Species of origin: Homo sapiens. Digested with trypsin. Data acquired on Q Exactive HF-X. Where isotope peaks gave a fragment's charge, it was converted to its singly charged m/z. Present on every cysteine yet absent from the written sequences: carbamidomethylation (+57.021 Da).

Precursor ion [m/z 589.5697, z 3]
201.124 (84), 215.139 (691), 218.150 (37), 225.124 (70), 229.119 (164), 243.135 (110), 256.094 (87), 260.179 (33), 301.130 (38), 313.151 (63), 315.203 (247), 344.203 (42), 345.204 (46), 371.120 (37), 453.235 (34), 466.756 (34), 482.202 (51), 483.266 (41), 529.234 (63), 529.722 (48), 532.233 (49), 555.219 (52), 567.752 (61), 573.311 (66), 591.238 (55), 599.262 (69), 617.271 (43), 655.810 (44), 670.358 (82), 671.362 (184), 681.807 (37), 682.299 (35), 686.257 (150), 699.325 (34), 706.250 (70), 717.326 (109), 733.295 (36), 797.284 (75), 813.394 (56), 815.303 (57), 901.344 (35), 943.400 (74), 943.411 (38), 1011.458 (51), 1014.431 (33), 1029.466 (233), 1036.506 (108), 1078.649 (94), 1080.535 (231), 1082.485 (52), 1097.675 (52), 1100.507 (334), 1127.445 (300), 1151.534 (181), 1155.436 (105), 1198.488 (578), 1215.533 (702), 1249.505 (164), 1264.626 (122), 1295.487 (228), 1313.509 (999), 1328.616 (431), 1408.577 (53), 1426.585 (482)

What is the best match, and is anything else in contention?
EIIDAS(+79.97)DKEGM(+15.99)S(+79.97)PAK (confidence 99%)

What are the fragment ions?
201.12: y2-NH3; 215.14: a2; 218.15: y2; 225.12: b2-H2O; 229.12: int ID; 243.14: b2; 315.20: y3; 453.24: b4-H2O; 482.20: y4; 529.72: y9 2+; 686.26: y6; 706.25: y12 2+; 717.33: y7-H3PO4; 797.28: y7-H2O; 815.30: y7; 943.40: y8; 1127.45: y10-H3PO4; 1198.49: y11-H3PO4; 1313.51: y12-H3PO4; 1426.59: y13-H3PO4

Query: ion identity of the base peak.
The ion at m/z 1313.509 is y12-H3PO4, corresponding to the last 12 residues (DASDKEGMSPAK), charge 1+ after loss of phosphoric acid.

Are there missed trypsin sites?
After K8; 1 in total.